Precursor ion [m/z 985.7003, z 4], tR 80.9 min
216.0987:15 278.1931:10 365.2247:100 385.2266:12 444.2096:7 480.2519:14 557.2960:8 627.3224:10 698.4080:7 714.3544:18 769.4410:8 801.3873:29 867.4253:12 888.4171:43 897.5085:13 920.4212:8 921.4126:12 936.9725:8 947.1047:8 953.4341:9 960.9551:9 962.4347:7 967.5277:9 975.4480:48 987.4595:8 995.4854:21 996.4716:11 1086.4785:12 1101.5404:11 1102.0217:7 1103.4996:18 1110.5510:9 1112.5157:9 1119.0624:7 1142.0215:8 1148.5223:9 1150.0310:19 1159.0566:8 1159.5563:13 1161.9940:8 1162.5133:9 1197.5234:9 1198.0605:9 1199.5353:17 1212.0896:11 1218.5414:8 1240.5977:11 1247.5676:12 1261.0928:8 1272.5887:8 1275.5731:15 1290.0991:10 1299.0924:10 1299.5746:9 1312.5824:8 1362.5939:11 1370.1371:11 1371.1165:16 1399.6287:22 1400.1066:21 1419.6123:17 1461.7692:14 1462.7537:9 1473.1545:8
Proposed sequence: GR(+6)PAS(ph)LAGAQFGGSGLEDR(+6)PSSGSWGSGDQSSSSFDPSR(+6)
Conf.: confident, 99%
Modifications: a heavy SILAC label on R2, phosphorylation on S5, a heavy SILAC label on R19 and a heavy SILAC label on R39 | Theoretical neutral mass: 3938.7591 Da | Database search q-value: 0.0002 | Taxon: Homo sapiens | Precursor neutral mass: 3938.772 Da
Ion assignments:
216.0987 15 int QS
278.1931 10 unassigned
365.2247 100 y(3)
385.2266 12 b(9)-98^2
444.2096 7 unassigned
480.2519 14 y(4)
557.2960 8 unassigned
627.3224 10 y(5)
698.4080 7 b(8)-98
714.3544 18 y(6)
769.4410 8 b(9)-98
801.3873 29 y(7)
867.4253 12 b(9)
888.4171 43 y(8)
897.5085 13 b(10)-98
920.4212 8 unassigned
921.4126 12 unassigned
936.9725 8 unassigned
947.1047 8 unassigned
953.4341 9 unassigned
960.9551 9 unassigned
962.4347 7 unassigned
967.5277 9 unassigned
975.4480 48 y(9)
987.4595 8 unassigned
995.4854 21 b(10)
996.4716 11 unassigned
1086.4785 12 y(10)-17
1101.5404 11 unassigned
1102.0217 7 unassigned
1103.4996 18 y(10)
1110.5510 9 unassigned
1112.5157 9 unassigned
1119.0624 7 b(24)-98^2
1142.0215 8 unassigned
1148.5223 9 unassigned
1150.0310 19 unassigned
1159.0566 8 b(24)-18^2
1159.5563 13 b(24)-17^2
1161.9940 8 unassigned
1162.5133 9 unassigned
1197.5234 9 unassigned
1198.0605 9 unassigned
1199.5353 17 unassigned
1212.0896 11 b(25)-98^2
1218.5414 8 y(11)
1240.5977 11 b(26)-98^2
1247.5676 12 unassigned
1261.0928 8 b(25)^2
1272.5887 8 unassigned
1275.5731 15 y(12)
1290.0991 10 y(25)-18^2
1299.0924 10 y(25)^2
1299.5746 9 unassigned
1312.5824 8 unassigned
1362.5939 11 y(13)
1370.1371 11 b(29)-98^2
1371.1165 16 y(27)^2
1399.6287 22 y(28)^2
1400.1066 21 unassigned
1419.6123 17 y(14)
1461.7692 14 unassigned
1462.7537 9 unassigned
1473.1545 8 y(29)^2

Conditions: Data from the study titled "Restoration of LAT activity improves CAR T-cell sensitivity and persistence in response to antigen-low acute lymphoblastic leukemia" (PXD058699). The sample under study is from Homo sapiens. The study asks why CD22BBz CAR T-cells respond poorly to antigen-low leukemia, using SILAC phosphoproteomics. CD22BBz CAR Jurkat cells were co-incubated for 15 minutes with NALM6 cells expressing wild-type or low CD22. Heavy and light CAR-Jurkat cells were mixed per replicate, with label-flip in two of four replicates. Experimental condition: strain: Jurkat (CD22BBz CAR clone) co-incubated with NALM6; material: cells; time: 15 min co-incubation; extract: phosphopeptides (TiO2 and Fe-NTA enrichment); fraction: high pH fraction 11. Proteins were cut into peptides with trypsin. Run on Q Exactive HF-X, fragmented with HCD.